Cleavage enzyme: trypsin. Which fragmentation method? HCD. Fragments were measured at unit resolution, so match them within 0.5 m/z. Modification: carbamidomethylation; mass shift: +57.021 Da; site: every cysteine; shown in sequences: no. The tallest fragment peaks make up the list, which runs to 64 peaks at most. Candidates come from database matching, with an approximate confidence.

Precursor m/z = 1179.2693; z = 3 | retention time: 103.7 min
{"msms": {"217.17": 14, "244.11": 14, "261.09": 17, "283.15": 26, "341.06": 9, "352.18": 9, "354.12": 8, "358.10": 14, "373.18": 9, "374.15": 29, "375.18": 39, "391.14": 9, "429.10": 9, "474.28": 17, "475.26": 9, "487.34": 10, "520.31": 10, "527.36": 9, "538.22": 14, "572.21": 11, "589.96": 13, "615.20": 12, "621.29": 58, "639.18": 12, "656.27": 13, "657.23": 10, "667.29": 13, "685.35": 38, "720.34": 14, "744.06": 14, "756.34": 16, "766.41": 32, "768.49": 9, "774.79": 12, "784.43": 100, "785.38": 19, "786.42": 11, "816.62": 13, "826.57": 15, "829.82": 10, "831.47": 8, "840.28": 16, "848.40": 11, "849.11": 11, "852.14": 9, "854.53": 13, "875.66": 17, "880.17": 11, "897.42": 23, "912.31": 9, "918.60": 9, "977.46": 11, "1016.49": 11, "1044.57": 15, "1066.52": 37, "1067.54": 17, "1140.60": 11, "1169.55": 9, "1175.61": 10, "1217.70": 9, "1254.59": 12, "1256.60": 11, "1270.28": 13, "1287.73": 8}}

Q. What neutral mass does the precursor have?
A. By the relation M = (m/z − 1.00728) × 3, M is 3534.786 Da.

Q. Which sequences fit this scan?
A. {"LHTDAFVPGQPFELQFLVLENEYQVFVNNK": 0.99}

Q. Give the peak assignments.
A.
244.11  y2-NH3
261.09  y2
352.18  b3
375.18  y3
474.28  y4
538.22  b5
621.29  y5
667.29  b6-H2O
685.35  b6
720.34  y6
756.34  a7
766.41  b7-H2O
784.43  b7
785.38  b7+i
848.40  y7
1066.52  b10
1067.54  b10+i
1140.60  y9
1254.59  y10

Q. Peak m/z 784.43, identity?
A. Peak at m/z 784.43, assigned b7: the first 7 residues (LHTDAFV), charge 1+.

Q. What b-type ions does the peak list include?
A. b3, b5, b6, b7 and b10.

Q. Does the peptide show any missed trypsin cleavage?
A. No, none.

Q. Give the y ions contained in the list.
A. y2, y3, y4, y5, y6, y7, y9 and y10.